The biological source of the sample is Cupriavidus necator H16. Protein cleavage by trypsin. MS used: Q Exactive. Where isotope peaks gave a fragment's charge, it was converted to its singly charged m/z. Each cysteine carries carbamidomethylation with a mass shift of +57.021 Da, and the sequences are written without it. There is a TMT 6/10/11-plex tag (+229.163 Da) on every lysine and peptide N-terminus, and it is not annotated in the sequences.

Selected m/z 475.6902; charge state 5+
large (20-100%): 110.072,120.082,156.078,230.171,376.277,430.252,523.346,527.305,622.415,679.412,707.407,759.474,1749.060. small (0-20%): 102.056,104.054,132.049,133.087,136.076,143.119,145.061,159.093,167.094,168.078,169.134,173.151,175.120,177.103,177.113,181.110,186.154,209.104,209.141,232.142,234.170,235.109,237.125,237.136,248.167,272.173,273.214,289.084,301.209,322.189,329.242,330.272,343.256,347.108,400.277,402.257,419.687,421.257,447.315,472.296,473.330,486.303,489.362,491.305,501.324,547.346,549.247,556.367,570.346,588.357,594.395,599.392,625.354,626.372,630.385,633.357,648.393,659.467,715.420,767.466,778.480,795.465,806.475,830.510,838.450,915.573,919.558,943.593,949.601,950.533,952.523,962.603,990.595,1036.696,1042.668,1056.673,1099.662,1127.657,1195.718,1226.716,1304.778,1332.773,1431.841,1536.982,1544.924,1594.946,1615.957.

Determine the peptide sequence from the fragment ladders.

Taking the precursor at m/z 475.6902 with its charge of 5+, we get a neutral mass of 2373.415 Da.

The y ions, taken from the C-terminus, build up from water plus a proton (19.018):
y1 376.277: +357.259 = K(+229.16)
y2 523.346: +147.069 = F
y3 622.415: +99.069 = V
y4 759.474: +137.059 = H
y5 830.510: +71.036 = A
y6 943.593: +113.083 = L/I
y7 1042.668: +99.075 = V
y9 1536.982: +494.314 = a gap (could be H + K(+229.16), in either order)
y11 1749.060: +212.078 = a gap (could be D + P, in either order)
Delta (MH+ - last y): 625.36 = a gap that this step does not resolve

From the N-terminus, the b series, with one proton (1.007) as its origin:
b1 301.209: +300.202 = A with the terminal +229.16
b2 430.252: +129.043 = E
b3 527.305: +97.053 = P
b4 626.372: +99.067 = V
b6 838.450: +212.078 = a gap (could be D + P, in either order)
b7 1195.718: +357.268 = K(+229.16)
b8 1332.773: +137.055 = H
b9 1431.841: +99.068 = V
b10 1544.924: +113.083 = L/I
b11 1615.957: +71.033 = A

Together the steps give AEPV[gap 212.078]KHVLAHVFK, with each open stretch written as its mass. L stands for leucine or isoleucine, which have the same mass.

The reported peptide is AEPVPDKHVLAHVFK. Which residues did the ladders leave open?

212.078: PD, 212.080 by calculation
Peptide mass: 2373.414 Da (calculated).

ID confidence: 99%
Annotation: 102.056: imm. E; 110.072: imm. H; 120.082: imm. F; 181.110: internal AH-CO; 209.104: internal AH; 209.141: internal HV-CO; 230.171: tag ion; 237.136: internal HV; 273.214: a1; 301.209: b1; 322.189: internal LAH; 376.277: y1; 402.257: a2; 421.257: internal HVLA; 430.252: b2; 472.296: y6^2; 523.346: y2; 527.305: b3; 570.346: internal PDK; 594.395: internal KHV; 622.415: y3; 626.372: b4; 707.407: internal PDKH; 759.474: y4; 806.475: internal PDKHV; 830.510: y5; 838.450: b6; 919.558: internal PDKHVL; 943.593: y6; 1042.668: y7; 1195.718: b7; 1304.778: a8; 1332.773: b8; 1431.841: b9; 1536.982: y9; 1544.924: b10; 1615.957: b11; 1749.060: y11